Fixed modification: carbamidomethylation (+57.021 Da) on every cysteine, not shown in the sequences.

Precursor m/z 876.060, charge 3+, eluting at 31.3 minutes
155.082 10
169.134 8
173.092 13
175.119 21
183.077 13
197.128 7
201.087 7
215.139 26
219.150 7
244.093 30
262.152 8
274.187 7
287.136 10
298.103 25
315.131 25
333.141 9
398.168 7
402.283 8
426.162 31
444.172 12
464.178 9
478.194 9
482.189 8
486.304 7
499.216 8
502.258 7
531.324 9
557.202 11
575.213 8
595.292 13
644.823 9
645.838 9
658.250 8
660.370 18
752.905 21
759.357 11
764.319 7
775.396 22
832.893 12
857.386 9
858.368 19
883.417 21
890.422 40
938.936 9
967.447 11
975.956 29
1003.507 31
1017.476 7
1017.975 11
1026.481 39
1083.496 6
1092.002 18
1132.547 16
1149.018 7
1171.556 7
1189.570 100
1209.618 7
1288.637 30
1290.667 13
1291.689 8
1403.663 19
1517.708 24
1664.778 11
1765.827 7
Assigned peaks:
y1 +R 175.12
y2 +V 274.19
y3 +K 402.28
y4 +E 531.32
y5 +E 660.37
y6 +D 775.40
y7 +D 890.42
y8 +I 1003.51
y8++ 502.26
y9 +E 1132.55
y10 +G 1189.57
y10++ 595.29
y11 +V 1288.64
y11++ 644.82
y12 +D 1403.66
y13 +N 1517.71
y13++ 759.36
y14 +F 1664.78
y14++ 832.89
y15 +T 1765.83
y15++ 883.42
y17++ +GQ 975.96
y18++ +T 1026.48
y19++ +M 1092.00
b2 +EA 201.09
b4 +DQ 444.17
b5 +M 575.21
y10-H2O 1171.56
y16-NH3++ 938.94
y17-NH3++ 967.45
y18-H2O++ 1017.48
y18-NH3++ 1017.98
y19-NH3++ 1083.50
b2-H2O 183.08
b3-H2O 298.10
b4-H2O 426.16
b5-H2O 557.20
b6-H2O 658.25
a2 173.09
internal-DQ 244.09
internal-TGQ 287.14
internal-ADQ 315.13
internal-TFND 478.19
Ranked matches: {"EADQMTGQTFNDVGEIDDEEKVR": "99%"}
Modifications: none
Formula: C107H168N30O45S
Theoretical neutral mass: 2625.1501 Da
Matched intensity: 79%
Backbone bonds with an ion: 19 of 22
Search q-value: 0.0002
Observed mass: 2625.158 Da
Stretches of unproven order: E1-A2, D3-Q4, G7-Q8

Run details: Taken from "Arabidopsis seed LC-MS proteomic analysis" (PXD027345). Organism(s): Arabidopsis thaliana. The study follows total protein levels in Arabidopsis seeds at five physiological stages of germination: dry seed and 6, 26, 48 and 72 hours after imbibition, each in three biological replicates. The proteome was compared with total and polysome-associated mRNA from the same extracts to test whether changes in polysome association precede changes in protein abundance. Proteins were digested with trypsin. Instrument: Q Exactive HF (fragmentation by HCD).